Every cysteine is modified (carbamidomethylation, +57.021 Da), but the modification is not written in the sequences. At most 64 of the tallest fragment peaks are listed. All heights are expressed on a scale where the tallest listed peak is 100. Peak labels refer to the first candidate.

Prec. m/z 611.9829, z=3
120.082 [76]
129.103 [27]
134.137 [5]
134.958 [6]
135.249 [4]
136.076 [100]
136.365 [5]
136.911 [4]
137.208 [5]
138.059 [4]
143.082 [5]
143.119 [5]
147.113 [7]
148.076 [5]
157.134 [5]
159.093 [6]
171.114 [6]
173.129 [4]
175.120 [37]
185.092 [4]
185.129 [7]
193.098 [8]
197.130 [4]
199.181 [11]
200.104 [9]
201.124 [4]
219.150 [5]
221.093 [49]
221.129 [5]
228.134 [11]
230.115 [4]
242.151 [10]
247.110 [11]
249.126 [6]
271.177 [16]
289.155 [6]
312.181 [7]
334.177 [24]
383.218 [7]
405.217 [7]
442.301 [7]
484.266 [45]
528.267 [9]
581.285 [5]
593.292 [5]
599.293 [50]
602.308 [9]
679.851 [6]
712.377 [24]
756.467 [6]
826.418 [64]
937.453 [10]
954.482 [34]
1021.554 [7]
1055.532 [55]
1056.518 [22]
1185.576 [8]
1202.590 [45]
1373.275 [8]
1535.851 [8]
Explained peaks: 136.076 -> imm Y | 120.082 -> imm F | 826.418 -> y7 | 1055.532 -> y9 | 599.293 -> y5 | 221.093 -> b2 | 1202.590 -> y10 | 484.266 -> y4 | 175.120 -> y1 | 954.482 -> y8 | 334.177 -> b3 | 712.377 -> y6 | 228.134 -> NL internal | 937.453 -> y8-NH3 | 242.151 -> GLA internal | 528.267 -> y9^2 | 200.104 -> AAG internal | 1185.576 -> y10-NH3 | 193.098 -> a2 | 383.218 -> y3 | 185.129 -> LA internal | 312.181 -> y2 | 405.217 -> b4 | 679.851 -> y12^2 | 171.114 -> GL internal | 249.126 -> FT internal | 593.292 -> y10-NH3^2 | 581.285 -> y5-H2O | 143.082 -> AA internal | 221.129 -> FT-CO internal | 157.134 -> LA-CO internal | 143.119 -> GL-CO internal | 230.115 -> TQ internal
Proposed sequence: YGLAAGVFTQNLDTAHR
Estimated confidence: 99%
Modified residues: none; Elemental formula: C81H124N24O25; Explained intensity: 78%; Bonds covered: 14 of 16; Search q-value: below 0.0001; Neutral mass: 1832.927 Da

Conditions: The sample analysed here came from Arabidopsis thaliana. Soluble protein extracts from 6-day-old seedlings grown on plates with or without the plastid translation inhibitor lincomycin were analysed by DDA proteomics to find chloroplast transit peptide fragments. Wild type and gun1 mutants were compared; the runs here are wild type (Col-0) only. Sample details: strain: Col-0; genotype: wild type; material: seedlings (cotyledons); treatment: lincomycin; time: 6 days after sowing; extract: soluble protein fraction. The protein sample was treated with trypsin for digestion. The experiment used Q Exactive as its mass spectrometer.